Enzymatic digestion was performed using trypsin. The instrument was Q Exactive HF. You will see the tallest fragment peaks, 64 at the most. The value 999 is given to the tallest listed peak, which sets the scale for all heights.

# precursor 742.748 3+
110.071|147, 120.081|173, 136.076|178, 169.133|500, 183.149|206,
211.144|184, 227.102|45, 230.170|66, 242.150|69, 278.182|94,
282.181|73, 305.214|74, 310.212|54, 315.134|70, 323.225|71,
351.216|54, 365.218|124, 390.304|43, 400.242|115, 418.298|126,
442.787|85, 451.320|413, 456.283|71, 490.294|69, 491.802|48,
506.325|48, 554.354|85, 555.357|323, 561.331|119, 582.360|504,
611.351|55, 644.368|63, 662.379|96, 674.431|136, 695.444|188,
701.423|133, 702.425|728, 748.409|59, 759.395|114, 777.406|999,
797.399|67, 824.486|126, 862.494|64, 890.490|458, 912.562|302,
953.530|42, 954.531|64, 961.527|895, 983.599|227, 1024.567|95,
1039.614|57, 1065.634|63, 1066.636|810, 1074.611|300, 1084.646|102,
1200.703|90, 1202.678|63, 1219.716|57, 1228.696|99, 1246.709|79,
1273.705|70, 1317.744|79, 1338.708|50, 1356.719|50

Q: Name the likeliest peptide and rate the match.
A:
#1 [TMTpro]-GQATDIAIQAEEIMK[TMTpro] (confidence 0.99)

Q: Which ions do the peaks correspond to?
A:
y_1	451.320
y_2	582.360
y_3	695.444
y_4	824.486
y_5	953.530
y_6	1024.567
b_2	490.294
b_3	561.331
b_4	662.379
b_5	777.406
b_6	890.490
b_7	961.527
b_8	1074.611
b_9	1202.678
b_10	1273.705
b_4-H2O	644.368
b_5-H2O	759.395
a_6	862.494
int IQ	242.150
whole tag	305.214

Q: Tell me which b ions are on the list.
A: b2, b3, b4, b5, b6, b7, b8, b9 and b10.